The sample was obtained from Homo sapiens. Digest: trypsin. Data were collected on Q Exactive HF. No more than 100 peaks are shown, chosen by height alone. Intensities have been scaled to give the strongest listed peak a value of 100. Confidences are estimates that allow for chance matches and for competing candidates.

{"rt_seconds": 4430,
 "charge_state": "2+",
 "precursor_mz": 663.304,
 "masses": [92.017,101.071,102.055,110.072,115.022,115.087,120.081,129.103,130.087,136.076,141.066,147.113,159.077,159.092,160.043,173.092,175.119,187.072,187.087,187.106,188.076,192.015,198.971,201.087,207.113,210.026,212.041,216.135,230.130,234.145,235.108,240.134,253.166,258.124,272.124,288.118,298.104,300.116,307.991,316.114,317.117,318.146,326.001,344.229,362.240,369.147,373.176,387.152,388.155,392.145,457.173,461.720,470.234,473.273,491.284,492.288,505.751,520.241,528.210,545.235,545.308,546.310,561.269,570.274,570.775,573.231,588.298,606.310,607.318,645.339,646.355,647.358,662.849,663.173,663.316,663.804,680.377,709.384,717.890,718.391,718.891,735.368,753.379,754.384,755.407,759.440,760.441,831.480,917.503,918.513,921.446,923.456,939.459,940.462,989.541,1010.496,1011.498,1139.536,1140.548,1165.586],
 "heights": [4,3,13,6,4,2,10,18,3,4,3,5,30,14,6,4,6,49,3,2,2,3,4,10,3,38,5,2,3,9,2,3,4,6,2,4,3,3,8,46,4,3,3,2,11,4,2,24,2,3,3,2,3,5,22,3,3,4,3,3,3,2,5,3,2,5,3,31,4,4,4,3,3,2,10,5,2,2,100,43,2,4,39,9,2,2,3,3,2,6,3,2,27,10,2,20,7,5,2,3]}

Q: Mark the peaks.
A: E immonium 102.055 | F immonium 120.081 | y1-H2O 129.103 | y1-NH3 130.087 | y1 147.113 | a2 159.077 | W immonium 159.092 | int. AE-CO 173.092 | b2 187.072 | b2 M+1 188.076 | int. AE 201.087 | y2-H2O 216.135 | int. AW-CO 230.130 | y2 234.145 | int. AW 258.124 | int. AEA 272.124 | a3 288.118 | b3-H2O 298.104 | b3 316.114 | b3 M+1 317.117 | y3-H2O 344.229 | y3 362.240 | b4 387.152 | b4 M+1 388.155 | int. FN[Deamidated]E 392.145 | y7-NH3 2+ 461.720 | y7 2+ 470.234 | y4-H2O 473.273 | y4 491.284 | y4 M+1 492.288 | y8 2+ 505.751 | int. FN[Deamidated]EK 520.241 | a5 545.235 | y9-H2O 2+ 561.269 | y9 2+ 570.274 | y9 2+ M+1 570.775 | b5 573.231 | y5-H2O 588.298 | y5 606.310 | y5 M+1 607.318 | y6-H2O 735.368 | y6 753.379 | y6 M+1 754.384 | y7-H2O 921.446 | y7 939.459 | y7 M+1 940.462 | y8 1010.496 | y8 M+1 1011.498 | y9 1139.536 | y9 M+1 1140.548

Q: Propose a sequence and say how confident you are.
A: DAEAWFN[Deamidated]EKSK
ID confidence: near certain, 99%

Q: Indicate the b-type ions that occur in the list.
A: b2, b3, b4 and b5.

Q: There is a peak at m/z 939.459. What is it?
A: That peak, m/z 939.459, is y7: the last 7 residues (WFNEKSK), charge 1+.

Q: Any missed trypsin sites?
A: 1 altogether: after K9.

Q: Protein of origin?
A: Keratin, type I cytoskeletal 10 (KRT10, P13645), residues 335 to 345.